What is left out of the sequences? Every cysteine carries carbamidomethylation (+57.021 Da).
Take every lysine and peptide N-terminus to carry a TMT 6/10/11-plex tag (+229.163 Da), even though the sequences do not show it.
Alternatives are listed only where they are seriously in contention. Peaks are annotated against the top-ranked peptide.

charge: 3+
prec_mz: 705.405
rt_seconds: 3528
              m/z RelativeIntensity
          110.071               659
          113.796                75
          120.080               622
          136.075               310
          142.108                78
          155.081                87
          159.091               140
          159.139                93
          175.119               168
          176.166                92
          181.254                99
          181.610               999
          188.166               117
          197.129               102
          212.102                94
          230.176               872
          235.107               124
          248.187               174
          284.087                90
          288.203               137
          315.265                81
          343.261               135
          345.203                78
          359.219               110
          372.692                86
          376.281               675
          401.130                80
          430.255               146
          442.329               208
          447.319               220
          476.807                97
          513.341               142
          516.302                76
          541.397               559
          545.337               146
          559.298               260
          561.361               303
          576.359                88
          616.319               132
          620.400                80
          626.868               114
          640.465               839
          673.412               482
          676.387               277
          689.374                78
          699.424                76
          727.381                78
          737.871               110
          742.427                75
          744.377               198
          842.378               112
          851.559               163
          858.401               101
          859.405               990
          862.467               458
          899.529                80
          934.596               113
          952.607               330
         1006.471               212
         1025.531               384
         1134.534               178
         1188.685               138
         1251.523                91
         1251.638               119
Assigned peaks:
| m/z | ion |
|---|---|
| 376.281 | y1 +K |
| 447.319 | y2 +A |
| 561.361 | y3 +N |
| 676.387 | y4 +D |
| 862.467 | y5 +W |
| 1025.531 | y6 +Y |
| 737.871 | y10^2 |
| 343.261 | b1 +L |
| 442.329 | b2 +V |
| 541.397 | b3 +V |
| 640.465 | b4 +V |
| 851.559 | b6 +PN |
| 952.607 | b7 +T |
| 545.337 | b8^2 +H |
| 626.868 | b9^2 +Y |
| 934.596 | b7-H2O |
| 315.265 | a1 |
| 197.129 | int VP |
| 212.102 | int PN |
| 110.071 | imm(H) |
| 136.075 | imm(Y) |
| 159.091 | imm(W) |
Best hit: LVVVPNTHYWDNAK
Certainty: 99%
PTMs: only the fixed ones
Chemical formula: C93[13C]8H154N22[15N]2O25
Protein match: Periplasmic murein peptide-binding protein MppA (mppA, P77348)
Observed mass: 2113.193 Da
Order not shown by the fragments: P5-N6

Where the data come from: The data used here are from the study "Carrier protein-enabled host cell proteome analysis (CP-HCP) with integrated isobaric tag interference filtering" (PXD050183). The biological material was derived from Escherichia coli. The proteins had been digested by trypsin. Mass spectrometer Orbitrap Fusion, fragmentation HCD.